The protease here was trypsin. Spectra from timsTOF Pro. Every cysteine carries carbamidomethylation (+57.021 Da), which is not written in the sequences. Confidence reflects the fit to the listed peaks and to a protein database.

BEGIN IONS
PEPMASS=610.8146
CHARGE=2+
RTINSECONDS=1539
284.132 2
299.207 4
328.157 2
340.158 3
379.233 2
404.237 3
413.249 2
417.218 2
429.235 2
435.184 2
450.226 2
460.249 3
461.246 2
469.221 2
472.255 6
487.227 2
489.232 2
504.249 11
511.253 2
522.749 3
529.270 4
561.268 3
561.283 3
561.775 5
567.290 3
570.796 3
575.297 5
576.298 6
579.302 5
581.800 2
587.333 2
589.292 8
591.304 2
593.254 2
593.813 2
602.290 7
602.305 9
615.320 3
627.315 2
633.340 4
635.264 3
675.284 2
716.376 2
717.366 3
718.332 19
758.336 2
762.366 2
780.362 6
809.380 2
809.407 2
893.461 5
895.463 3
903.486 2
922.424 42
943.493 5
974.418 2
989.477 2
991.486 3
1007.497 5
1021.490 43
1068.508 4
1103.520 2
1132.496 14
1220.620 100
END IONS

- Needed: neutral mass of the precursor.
  By the relation M = (m/z − 1.00728) × 2, M is 1219.615 Da.

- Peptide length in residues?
  11 residues long.

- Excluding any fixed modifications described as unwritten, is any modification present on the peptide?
  None.

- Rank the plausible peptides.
  AKVGFEEVEGR (secure)

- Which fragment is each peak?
  y4 (460.249), y5 (589.292), y6 (718.332), y8 (922.424), y9 (1021.490), y9(2+) (511.253), y10(2+) (575.297), b3 (299.207), p-NH3(2+) (602.305), p (1220.620)

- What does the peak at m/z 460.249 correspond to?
  m/z 460.249 = y4; the last 4 residues (VEGR), charge 1+.